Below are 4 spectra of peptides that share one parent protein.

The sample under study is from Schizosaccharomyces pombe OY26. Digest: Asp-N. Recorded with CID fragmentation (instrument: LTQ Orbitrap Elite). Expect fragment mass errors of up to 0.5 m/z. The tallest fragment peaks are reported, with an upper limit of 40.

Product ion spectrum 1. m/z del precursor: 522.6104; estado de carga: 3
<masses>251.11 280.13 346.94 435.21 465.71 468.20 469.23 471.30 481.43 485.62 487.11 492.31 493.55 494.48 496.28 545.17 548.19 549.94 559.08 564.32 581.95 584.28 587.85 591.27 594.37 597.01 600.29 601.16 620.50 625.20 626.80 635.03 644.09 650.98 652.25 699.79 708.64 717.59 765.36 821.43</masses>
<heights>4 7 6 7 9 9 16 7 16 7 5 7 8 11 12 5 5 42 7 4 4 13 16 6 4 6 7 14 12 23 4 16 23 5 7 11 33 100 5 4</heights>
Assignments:
280.13 → y2
468.20 → y4
548.19 → y10++
471.30 → b5
584.28 → b6
549.94 → b11++
600.29 → b12++
644.09 → b13++
717.59 → b14++
635.03 → b13-H2O++
708.64 → b14-H2O++
What it could be:
#1 DAKGVISGKLETSFN 99%

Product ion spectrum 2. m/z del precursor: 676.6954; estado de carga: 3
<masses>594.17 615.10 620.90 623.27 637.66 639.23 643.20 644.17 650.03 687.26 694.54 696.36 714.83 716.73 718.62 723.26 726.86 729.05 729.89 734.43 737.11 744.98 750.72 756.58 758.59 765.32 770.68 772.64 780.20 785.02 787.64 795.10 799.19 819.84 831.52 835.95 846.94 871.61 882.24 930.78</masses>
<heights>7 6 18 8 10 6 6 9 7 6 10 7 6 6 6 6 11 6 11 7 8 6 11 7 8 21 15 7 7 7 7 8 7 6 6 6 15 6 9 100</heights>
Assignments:
644.17 → y5
758.59 → y6
637.66 → y10++
729.89 → y12++
765.32 → y13++
846.94 → y14++
882.24 → y15++
930.78 → y16++
620.90 → y16+++
750.72 → b14++
What it could be:
#1 APPAYAAINKLC[Carbamidomethyl]NDLLQR 99%

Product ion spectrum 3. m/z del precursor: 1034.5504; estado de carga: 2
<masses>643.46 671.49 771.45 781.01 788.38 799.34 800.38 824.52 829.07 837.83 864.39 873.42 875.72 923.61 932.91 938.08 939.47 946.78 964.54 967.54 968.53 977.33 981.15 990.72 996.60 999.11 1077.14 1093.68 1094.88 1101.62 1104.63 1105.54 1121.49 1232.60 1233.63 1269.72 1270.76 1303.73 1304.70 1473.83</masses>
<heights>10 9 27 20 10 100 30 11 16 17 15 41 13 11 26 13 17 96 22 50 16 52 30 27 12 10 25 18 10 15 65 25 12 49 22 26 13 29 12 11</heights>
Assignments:
964.54 → y10
1101.62 → y11
1269.72 → y13
977.33 → y19++
671.49 → b6
799.34 → b7
967.54 → b9
1104.63 → b10
1232.60 → b11
1303.73 → b12
1473.83 → b14
781.01 → b15++
946.78 → b18++
771.45 → a7
939.47 → a9
643.46 → a6 or b12-H2O++
800.38 → b7 isotope
968.53 → b9 isotope
1105.54 → b10 isotope
1233.63 → b11 isotope
1270.76 → y13 isotope
1304.70 → b12 isotope
What it could be:
#1 DTQRLGQPAHKAGLSLAFSA 99%

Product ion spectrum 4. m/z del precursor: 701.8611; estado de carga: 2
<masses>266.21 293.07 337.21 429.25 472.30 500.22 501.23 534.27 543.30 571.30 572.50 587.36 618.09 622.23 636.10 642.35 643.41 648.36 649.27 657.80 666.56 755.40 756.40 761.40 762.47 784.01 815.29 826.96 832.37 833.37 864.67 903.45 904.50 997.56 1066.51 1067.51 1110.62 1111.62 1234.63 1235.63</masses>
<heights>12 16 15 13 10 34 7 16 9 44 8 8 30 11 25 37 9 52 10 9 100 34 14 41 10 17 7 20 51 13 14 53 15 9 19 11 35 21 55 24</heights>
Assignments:
293.07 → y2
534.27 → y4
648.36 → y5
761.40 → y6
832.37 → y7
903.45 → y8
1066.51 → y9
1234.63 → y11
618.09 → y11++
666.56 → y12++
266.21 → b3
337.21 → b4
500.22 → b5
571.30 → b6
642.35 → b7
755.40 → b8
997.56 → b10
1110.62 → b11
815.29 → y7-NH3
472.30 → a5
543.30 → a6
501.23 → b5 isotope
572.50 → b6 isotope
643.41 → b7 isotope
649.27 → y5 isotope
756.40 → b8 isotope
762.47 → y6 isotope
833.37 → y7 isotope
904.50 → y8 isotope
1067.51 → y9 isotope
1111.62 → b11 isotope
1235.63 → y11 isotope
What it could be:
#1 APPAYAAINKLC[Carbamidomethyl]N 99%

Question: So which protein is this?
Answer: Non-selective voltage-gated ion channel (por1, Q9P544).

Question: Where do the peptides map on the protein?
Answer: APPAYAAINKLCN (2-14), APPAYAAINKLCNDLLQR (2-19), DAKGVISGKLETSFN (47-61), DTQRLGQPAHKAGLSLAFSA (263-282).

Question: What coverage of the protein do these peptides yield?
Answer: 53 of 282 residues, which is 19%.